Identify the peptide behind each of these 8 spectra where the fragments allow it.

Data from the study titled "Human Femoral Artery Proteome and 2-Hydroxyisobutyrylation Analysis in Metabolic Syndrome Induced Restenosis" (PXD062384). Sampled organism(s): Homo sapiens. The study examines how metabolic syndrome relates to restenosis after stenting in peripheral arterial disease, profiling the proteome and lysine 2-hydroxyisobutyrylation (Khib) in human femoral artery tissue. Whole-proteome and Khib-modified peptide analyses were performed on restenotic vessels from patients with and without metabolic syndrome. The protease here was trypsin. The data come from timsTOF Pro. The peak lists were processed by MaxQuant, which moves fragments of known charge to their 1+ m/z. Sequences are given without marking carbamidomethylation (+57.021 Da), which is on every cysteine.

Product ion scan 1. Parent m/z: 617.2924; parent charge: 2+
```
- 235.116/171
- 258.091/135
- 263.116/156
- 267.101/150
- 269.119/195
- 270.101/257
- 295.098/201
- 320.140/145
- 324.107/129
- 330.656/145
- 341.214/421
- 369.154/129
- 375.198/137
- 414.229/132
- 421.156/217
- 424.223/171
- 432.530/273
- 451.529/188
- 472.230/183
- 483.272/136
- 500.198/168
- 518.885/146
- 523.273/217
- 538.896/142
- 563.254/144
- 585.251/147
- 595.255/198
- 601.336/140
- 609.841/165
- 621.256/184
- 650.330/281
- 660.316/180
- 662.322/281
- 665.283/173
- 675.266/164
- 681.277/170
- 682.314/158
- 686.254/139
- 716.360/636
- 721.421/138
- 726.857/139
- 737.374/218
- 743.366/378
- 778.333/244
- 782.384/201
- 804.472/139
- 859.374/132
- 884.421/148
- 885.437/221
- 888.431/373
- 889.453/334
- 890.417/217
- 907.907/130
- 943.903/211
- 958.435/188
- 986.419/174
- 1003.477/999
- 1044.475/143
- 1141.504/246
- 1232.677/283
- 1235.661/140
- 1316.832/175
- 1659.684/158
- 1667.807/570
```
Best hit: VMDTADLDTPR [fairly high, 90%]
Modified residues: none; Bonds covered: 4 of 10; Order taken from the database: V1-M2, T4-A5, L7-R11
Fragment matches: 601.336 [y5], 716.360 [y6], 888.431 [y8], 1003.477 [y9]

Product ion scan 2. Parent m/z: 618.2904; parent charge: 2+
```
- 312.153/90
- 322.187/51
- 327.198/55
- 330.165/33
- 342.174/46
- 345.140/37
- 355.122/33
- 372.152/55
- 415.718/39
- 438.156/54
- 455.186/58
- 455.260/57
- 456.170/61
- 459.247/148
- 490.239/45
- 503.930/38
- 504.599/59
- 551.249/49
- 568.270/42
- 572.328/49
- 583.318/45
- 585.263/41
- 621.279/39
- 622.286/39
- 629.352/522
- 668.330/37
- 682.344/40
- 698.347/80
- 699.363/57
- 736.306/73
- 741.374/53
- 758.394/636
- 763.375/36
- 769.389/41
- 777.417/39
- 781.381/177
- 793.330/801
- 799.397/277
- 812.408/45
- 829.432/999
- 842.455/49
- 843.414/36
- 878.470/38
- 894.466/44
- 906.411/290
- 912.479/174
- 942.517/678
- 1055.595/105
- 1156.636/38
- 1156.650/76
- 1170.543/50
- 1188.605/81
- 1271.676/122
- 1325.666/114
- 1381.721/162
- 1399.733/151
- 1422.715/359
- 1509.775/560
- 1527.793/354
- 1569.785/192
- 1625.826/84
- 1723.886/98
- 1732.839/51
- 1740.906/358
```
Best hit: ESLLGDMEWR [fairly high, 90%]
Modified residues: none; Bonds covered: 5 of 9; Order taken from the database: E1-L3, E8-R10
Fragment matches: 312.153 [b3-H2O], 330.165 [b3], 490.239 [y3], 621.279 [y4], 736.306 [y5], 793.330 [y6], 906.411 [y7]

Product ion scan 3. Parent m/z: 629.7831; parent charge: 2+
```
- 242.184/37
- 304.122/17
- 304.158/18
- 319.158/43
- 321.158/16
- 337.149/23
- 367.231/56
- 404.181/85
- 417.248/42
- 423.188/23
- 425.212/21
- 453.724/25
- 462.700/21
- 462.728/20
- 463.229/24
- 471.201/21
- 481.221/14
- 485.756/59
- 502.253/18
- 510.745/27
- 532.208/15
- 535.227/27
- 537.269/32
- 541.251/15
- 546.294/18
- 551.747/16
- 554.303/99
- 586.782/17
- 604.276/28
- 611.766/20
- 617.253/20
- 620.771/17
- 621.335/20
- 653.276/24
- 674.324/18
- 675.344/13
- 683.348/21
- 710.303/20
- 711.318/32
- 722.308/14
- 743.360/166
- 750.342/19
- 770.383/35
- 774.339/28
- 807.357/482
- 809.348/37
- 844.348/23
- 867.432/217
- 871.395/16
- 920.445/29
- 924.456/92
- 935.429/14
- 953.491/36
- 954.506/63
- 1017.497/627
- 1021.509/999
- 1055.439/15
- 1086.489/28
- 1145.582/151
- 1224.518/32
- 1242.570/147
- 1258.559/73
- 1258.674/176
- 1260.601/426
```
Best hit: GAHGDFHAFDGK [fairly high, 90%]
Modified residues: none; Bonds covered: 4 of 11; Order taken from the database: G1-F6, A8-F9, G11-K12
Fragment matches: 319.158 [y3], 537.269 [y5], 620.771 [prec-H2O(2+)], 674.324 [y6], 722.308 [b7], 1055.439 [b10], 1258.559 [prec]

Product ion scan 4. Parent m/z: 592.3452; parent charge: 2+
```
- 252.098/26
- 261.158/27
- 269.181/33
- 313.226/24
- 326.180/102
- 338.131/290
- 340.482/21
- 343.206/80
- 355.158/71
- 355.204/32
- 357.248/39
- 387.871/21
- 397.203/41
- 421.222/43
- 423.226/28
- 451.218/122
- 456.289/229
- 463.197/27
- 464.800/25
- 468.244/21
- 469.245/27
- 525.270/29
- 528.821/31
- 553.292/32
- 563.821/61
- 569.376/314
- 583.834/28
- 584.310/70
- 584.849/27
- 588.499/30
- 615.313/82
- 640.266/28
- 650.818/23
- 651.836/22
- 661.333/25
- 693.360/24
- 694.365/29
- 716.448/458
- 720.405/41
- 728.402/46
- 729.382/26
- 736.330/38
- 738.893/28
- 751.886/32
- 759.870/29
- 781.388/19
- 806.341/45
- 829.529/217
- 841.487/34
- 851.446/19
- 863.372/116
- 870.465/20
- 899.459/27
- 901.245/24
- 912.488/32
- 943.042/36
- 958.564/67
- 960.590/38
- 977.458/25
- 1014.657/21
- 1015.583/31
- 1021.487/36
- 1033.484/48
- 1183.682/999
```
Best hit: M(ox)EIPKLLPAR [fairly high, 90%]
Modified residues: oxidation on M1; Bonds covered: 3 of 9; Order taken from the database: M1-K5, P8-R10
Fragment matches: 326.180 [y3-NH3], 343.206 [y3], 456.289 [y4], 569.376 [y5], 583.834 [prec-NH3(2+)], 615.313 [b5], 728.402 [b6], 841.487 [b7], 1183.682 [prec]

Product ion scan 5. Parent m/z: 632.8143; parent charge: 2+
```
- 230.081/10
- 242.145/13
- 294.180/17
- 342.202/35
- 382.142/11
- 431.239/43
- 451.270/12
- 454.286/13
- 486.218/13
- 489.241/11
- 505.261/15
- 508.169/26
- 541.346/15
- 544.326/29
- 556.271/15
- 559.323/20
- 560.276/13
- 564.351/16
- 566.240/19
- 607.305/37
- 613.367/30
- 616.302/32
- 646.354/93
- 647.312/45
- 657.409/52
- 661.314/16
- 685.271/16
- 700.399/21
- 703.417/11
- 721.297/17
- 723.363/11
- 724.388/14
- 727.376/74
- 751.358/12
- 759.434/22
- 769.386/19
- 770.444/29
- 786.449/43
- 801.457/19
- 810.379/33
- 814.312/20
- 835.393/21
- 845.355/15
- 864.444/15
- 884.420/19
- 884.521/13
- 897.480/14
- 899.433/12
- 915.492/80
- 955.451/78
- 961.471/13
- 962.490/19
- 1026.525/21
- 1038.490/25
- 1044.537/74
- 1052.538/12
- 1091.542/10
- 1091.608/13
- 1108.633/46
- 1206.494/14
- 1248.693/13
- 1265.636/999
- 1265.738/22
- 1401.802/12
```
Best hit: GYEEEIIHFK [high, 99%]
Modified residues: none; Bonds covered: 7 of 9; Order taken from the database: G1-Y2, F9-K10
Fragment matches: 294.180 [y2], 431.239 [y3], 486.218 [b8(2+)], 544.326 [y4], 657.409 [y5], 721.297 [b6], 786.449 [y6], 897.480 [y7-H2O], 915.492 [y7], 1026.525 [y8-H2O], 1044.537 [y8]

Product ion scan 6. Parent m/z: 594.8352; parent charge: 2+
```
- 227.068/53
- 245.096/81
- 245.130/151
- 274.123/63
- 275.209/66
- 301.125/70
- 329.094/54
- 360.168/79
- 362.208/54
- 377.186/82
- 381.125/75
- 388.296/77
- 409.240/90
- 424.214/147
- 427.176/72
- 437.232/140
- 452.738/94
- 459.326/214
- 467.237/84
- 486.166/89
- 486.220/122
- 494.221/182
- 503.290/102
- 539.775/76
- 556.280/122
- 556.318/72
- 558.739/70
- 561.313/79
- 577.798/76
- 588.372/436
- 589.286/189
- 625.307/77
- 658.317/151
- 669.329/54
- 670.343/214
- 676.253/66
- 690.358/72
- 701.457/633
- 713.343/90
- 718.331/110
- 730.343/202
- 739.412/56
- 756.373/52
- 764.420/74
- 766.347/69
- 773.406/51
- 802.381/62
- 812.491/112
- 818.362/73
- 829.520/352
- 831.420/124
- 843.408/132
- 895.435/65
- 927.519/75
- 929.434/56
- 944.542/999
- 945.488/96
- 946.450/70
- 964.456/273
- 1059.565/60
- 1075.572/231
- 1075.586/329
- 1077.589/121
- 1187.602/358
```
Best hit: LMDQLEALKK [high, 99%]
Modified residues: none; Bonds covered: 8 of 9; Order taken from the database: none
Fragment matches: 245.130 [b2], 275.209 [y2], 388.296 [y3], 459.326 [y4], 486.220 [int DQLE], 588.372 [y5], 701.457 [y6], 730.343 [b6], 812.491 [y7-NH3], 829.520 [y7], 927.519 [y8-NH3], 944.542 [y8], 1075.586 [y9]

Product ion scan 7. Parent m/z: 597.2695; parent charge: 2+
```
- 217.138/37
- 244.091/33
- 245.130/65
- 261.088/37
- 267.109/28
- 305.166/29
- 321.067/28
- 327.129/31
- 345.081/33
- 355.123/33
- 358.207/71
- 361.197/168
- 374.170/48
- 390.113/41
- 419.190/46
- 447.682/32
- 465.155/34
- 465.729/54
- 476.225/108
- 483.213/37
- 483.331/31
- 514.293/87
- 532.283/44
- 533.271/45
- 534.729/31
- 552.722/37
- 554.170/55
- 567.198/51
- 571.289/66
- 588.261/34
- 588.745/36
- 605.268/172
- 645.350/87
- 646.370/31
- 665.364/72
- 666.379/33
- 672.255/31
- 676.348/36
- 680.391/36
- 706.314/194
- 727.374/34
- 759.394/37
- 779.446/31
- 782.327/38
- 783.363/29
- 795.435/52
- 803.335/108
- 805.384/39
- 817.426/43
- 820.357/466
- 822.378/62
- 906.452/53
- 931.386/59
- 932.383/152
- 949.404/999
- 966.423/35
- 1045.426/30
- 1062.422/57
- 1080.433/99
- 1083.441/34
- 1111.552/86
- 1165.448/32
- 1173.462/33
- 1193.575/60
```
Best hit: LMENTEDWR [fairly high, 90%]
Modified residues: none; Bonds covered: 7 of 8; Order taken from the database: W8-R9
Fragment matches: 217.138 [a2], 244.091 [int EN], 245.130 [b2], 261.088 [int ME], 361.197 [y2], 374.170 [b3], 476.225 [y3], 588.261 [prec-H2O(2+)], 588.745 [prec-NH3(2+)], 605.268 [y4], 706.314 [y5], 803.335 [y6-NH3], 820.357 [y6], 931.386 [y7-H2O], 932.383 [y7-NH3], 949.404 [y7], 1062.422 [y8-H2O], 1080.433 [y8]

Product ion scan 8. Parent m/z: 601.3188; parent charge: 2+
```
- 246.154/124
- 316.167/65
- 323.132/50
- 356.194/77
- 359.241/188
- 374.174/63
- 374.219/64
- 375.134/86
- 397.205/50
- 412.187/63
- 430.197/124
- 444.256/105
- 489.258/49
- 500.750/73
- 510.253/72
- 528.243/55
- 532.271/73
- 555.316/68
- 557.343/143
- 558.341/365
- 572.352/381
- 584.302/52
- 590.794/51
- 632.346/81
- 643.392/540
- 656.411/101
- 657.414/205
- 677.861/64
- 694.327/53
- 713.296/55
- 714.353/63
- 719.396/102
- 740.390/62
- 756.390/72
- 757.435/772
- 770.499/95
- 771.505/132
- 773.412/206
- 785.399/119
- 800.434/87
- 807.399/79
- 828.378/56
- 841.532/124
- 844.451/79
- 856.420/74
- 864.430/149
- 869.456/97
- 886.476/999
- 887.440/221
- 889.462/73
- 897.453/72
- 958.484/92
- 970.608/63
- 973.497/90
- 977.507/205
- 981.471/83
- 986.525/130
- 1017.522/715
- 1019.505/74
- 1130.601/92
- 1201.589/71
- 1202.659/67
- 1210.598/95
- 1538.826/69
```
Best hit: MALEQALQAAR [very low, 35%]
Fragment matches: 246.154 [y2], 316.167 [b3], 558.341 [y5], 757.435 [y7], 869.456 [y8-NH3], 886.476 [y8]